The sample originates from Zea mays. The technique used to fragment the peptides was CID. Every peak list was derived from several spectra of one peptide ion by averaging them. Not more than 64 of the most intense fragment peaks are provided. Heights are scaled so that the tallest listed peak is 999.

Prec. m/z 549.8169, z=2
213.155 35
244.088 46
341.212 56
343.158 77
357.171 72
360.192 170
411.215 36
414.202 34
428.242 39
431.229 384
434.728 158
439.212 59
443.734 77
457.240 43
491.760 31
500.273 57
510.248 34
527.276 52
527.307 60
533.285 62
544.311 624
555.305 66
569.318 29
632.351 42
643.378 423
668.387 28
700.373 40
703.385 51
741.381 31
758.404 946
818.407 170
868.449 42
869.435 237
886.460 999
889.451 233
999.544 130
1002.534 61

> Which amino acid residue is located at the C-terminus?
R, arginine.

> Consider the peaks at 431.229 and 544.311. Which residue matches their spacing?
The peaks are 113.082 apart, matching leucine or isoleucine (L/I) with residue mass 113.084.

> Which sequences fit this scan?
VLQDVLAGQR
Confidence: 99%

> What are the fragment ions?
213.155 b(2), 244.088 int QD, 341.212 b(3), 343.158 int QDV, 357.171 int LQD, 360.192 y(3), 414.202 y(4)-NH3, 431.229 y(4), 434.728 y(8)-H2O^2+, 439.212 b(4)-NH3, 443.734 y(8)^2+, 491.760 y(9)-NH3^2+, 500.273 y(9)^2+, 527.307 a(5), 544.311 y(5), 555.305 b(5), 643.378 y(6), 668.387 b(6), 741.381 y(7)-NH3, 758.404 y(7), 868.449 y(8)-H2O, 869.435 y(8)-NH3, 886.460 y(8), 999.544 y(9)

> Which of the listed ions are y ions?
y3, y4, y5, y6, y7, y8 and y9.

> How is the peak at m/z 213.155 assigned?
Ion b(2) is the peak at m/z 213.155: the first 2 residues (VL), charge 1+.

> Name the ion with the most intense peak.
m/z 886.460 is y(8): the last 8 residues (QDVLAGQR), charge 1+.